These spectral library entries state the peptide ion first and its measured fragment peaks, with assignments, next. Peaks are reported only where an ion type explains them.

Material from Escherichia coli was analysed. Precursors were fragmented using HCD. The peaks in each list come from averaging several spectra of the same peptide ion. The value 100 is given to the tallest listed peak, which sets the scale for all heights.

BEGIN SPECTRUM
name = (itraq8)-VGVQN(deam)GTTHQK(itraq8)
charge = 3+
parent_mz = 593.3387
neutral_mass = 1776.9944
# MZ,Int.,Annotation
110.072,100,imm H
451.318,40,y1
404.281,34,b1
562.354,27,y2-NH3
461.302,24,b2
305.211,23,whole tag
358.722,21,y3 2+
579.378,18,y2
560.372,16,b3
101.072,13,imm Q
561.366,12,y2-H2O
803.459,12,b5
716.437,11,y3
488.280,11,y6 2+
688.440,9,b4
532.375,6,a3
1044.568,6,b8-H2O
961.531,6,b7
376.286,5,a1
587.667,5,precursor-NH3 3+
817.477,5,y4
601.311,5,y8-NH3 2+
687.872,5,y10 2+
1090.577,4,y7
545.793,3,y7 2+
975.555,3,y6
END SPECTRUM
Posterior probability: 0.99

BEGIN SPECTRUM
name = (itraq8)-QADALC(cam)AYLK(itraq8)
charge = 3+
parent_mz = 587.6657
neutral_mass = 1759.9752
# MZ,Int.,Annotation
451.318,100,y1
136.076,84,imm Y
690.373,49,b4
305.210,33,whole tag
619.335,32,b3
564.403,31,y2
133.044,28,imm C(cam)
433.268,20,b1
803.459,19,b5
101.072,15,imm Q
727.468,12,y3
1034.525,10,b7
END SPECTRUM
Posterior probability: 0.99

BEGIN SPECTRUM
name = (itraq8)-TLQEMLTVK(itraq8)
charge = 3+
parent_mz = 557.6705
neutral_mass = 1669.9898
# MZ,Int.,Annotation
451.319,100,y1
776.448,85,b4
104.054,60,imm M
651.436,39,y3
406.260,38,b1
647.404,38,b3
519.345,36,b2
907.490,33,b5
550.389,32,y2
102.056,29,imm E
101.072,26,imm Q
305.212,20,whole tag
748.455,13,a4
197.130,11,int. LT-H2O
258.110,11,int. QE
215.141,10,int. LT
501.336,8,b2-H2O
764.523,8,y4
1103.620,7,b7-H2O
187.145,6,int. LT-CO
END SPECTRUM
Posterior probability: 0.99

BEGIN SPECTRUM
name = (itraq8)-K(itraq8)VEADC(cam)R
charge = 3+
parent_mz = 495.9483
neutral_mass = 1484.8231
# MZ,Int.,Annotation
335.151,100,y2
369.259,26,b1 2+
576.348,22,b5 2+
175.120,20,y1
305.211,13,whole tag
749.329,11,y6
483.316,9,b3 2+
318.125,9,y2-NH3
418.793,7,b2 2+
650.260,6,y5
158.093,6,y1-NH3
521.216,6,y4
133.044,5,imm C(cam)
519.331,3,b4 2+ isotope
518.833,3,b4 2+
102.056,3,imm E
END SPECTRUM
Posterior probability: 0.99

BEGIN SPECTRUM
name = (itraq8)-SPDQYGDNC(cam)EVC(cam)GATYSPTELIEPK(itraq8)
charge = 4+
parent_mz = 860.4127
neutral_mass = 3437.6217
# MZ,Int.,Annotation
548.372,100,y2
392.244,59,b1
451.319,35,y1
136.077,32,imm Y
732.387,21,b4
659.406,20,y3-H2O
274.689,19,y2 2+
305.211,19,whole tag
895.453,16,b5
677.418,15,y3
133.044,14,imm C(cam)
790.500,13,y4
604.324,13,b3
328.153,13,int. PTE
310.142,11,int. PTE-H2O
441.237,11,int. PTEL
102.056,11,imm E
289.099,10,int. C(cam)GA
1181.545,9,b8
1470.623,9,b10
1067.480,8,b7
101.072,8,imm Q
1230.733,7,y8
952.468,6,b6
1569.665,6,b11
415.185,5,int. SPTE
END SPECTRUM
Posterior probability: 0.99

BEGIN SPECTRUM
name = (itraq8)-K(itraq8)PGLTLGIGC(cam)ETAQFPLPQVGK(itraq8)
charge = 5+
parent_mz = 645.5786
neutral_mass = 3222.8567
# MZ,Int.,Annotation
508.342,100,y2
638.420,98,b7 2+
369.260,94,b1 2+
416.766,61,y5 2+
451.319,59,y1
607.412,53,y3
737.516,49,b1
832.527,46,y5
101.072,45,imm Q
305.212,38,whole tag
694.961,33,b8 2+
717.459,30,y4-H2O
102.056,28,imm E
723.480,25,b9 2+
553.365,25,b5 2+
718.449,25,y4-NH3
609.908,22,b6 2+
408.256,20,y5-NH3 2+
509.352,19,y2 isotope
133.044,19,imm C(cam)
502.843,17,b4 2+
325.190,16,int. PQV
1042.670,14,y7
868.011,14,b11 2+
544.359,13,b5-H2O 2+
END SPECTRUM
Posterior probability: 0.99